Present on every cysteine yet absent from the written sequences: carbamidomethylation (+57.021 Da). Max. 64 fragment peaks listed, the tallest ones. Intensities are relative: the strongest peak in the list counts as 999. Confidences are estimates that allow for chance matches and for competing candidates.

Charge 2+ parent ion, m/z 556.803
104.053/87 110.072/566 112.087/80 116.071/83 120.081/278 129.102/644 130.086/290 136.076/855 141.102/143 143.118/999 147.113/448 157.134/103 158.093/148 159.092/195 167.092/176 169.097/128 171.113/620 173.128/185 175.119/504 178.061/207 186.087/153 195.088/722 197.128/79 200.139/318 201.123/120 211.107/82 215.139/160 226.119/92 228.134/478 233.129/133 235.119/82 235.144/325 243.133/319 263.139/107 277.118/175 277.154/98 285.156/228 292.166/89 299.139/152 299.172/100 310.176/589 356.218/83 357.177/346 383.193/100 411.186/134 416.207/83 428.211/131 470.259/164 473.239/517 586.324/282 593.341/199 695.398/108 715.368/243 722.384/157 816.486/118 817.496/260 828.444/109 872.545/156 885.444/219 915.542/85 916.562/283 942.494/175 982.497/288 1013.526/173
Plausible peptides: {"VANLEIYYK": "confident"}
Elemental formula: C53H81N11O15 | Calculated monoisotopic mass: 1111.5914 Da | Intensity explained: 45% | Backbone bonds with an ion: 8 of 8 | Protein: Clathrin heavy chain (NCU02510, Q7SHV2) | Protein positions: 1406-1414 | Neutral mass: 1111.591 Da | Order not fixed by the main ion series: none
Annotated peaks:
147.113 y1 +K
310.176 y2 +Y
473.239 y3 +Y
586.324 y4 +I
715.368 y5 +E
828.444 y6 +L
942.494 y7 +N
1013.526 y8 +A
171.113 b2 +VA
285.156 b3 +N
129.102 y1-H2O
130.086 y1-NH3
292.166 y2-H2O
143.118 a2
299.172 internal-ANL
356.218 internal-LEI
357.177 internal-NLE
428.211 internal-ANLE
470.259 internal-NLEI
136.076 imm Y

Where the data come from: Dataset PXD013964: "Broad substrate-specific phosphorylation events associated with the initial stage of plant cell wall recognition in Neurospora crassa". Organism: Neurospora crassa. Conditions of this sample: strain: FGSC 2489; genotype: wild type; medium: Vogel's salts, pre-grown on 2% sucrose; treatment: glucomannodextrins; dose: 2 mM; time: 2 minute. Proteins were subjected to digestion with trypsin. Recorded on Q Exactive.